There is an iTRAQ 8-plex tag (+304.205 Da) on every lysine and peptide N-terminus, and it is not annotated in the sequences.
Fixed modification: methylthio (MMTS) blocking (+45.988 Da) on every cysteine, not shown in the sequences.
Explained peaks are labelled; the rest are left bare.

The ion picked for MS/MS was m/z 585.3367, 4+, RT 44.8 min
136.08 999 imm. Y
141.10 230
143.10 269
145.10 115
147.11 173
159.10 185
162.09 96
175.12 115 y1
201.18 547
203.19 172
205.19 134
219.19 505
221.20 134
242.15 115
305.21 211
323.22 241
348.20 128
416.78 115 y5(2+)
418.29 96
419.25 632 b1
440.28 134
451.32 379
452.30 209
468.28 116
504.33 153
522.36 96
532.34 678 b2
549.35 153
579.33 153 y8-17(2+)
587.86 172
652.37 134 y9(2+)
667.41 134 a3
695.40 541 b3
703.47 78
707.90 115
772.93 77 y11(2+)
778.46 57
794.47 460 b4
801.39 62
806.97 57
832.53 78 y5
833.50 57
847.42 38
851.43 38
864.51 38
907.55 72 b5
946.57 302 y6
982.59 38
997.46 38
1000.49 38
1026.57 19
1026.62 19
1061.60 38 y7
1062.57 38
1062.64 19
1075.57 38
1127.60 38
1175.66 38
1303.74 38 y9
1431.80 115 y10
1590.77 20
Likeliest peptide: NIYVLQELDNPGAKR
Chance of being right: 0.99
Lower-ranked matches: none found
Monoisotopic mass: 2337.3266 Da; Bonds covered: 10 of 14; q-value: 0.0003; Source protein: X-ray repair cross-complementing protein 6 (XRCC6, P12956); Protein positions: 101-115; Species: Homo sapiens; Precursor neutral mass: 2337.318 Da; Order not fixed by the main ion series: E7-L8, P11-K14

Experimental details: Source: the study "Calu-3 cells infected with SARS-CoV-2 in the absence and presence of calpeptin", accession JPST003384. This one is from Homo sapiens. Experimental condition: strain: Calu-3; material: cells. Proteins were subjected to digestion with trypsin. The instrument used was TripleTOF 5600.